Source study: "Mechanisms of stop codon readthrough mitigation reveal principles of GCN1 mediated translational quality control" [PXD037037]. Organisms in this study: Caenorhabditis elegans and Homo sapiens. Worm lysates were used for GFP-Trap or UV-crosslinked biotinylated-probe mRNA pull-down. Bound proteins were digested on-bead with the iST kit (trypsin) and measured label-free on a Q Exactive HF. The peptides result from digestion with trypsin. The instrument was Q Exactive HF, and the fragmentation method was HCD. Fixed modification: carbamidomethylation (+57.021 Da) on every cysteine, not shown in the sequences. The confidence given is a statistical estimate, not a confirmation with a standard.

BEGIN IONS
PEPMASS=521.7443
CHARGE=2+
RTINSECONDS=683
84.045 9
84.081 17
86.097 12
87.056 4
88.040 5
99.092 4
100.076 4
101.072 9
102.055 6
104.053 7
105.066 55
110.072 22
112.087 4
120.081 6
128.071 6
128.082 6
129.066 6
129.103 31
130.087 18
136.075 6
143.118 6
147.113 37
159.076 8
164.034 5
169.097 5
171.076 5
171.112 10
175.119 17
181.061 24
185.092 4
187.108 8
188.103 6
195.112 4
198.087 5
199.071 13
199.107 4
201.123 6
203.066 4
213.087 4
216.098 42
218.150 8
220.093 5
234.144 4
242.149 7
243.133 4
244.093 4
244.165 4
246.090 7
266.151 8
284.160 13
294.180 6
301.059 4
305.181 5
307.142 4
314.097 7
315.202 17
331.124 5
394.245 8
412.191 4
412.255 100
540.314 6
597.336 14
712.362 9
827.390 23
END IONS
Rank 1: SQDDGGAPPAK - very high, 99%
Mods: none | Elemental formula: C42H67N13O18 | Precursor error: +1.3 ppm | Matched intensity: 59% | Backbone bonds with an ion: 9 of 10 | Source protein: Putative transcription elongation factor S-II (T24H10.1, P52652) | Organism: Caenorhabditis elegans | Order not fixed by the main ion series: S1-Q2
Peak assignments:
mz,ion
84.045,imm Q-NH3
84.081,imm K-NH3
88.040,imm D
101.072,imm Q
129.066,int. GA
129.103,y1-H2O+
130.087,y1-NH3+
147.113,y1+
169.097,int. AP
188.103,a2+
195.112,int. PP
198.087,b2-H2O+
199.071,b2-NH3+
201.123,y2-NH3+
216.098,b2+
218.150,y2+
242.149,y5++
244.093,int. QD
266.151,int. APP
314.097,b3-NH3+
315.202,y3+
331.124,b3+
394.245,y4-H2O+
412.255,y4+
540.314,y6+
597.336,y7+
712.362,y8+
827.390,y9+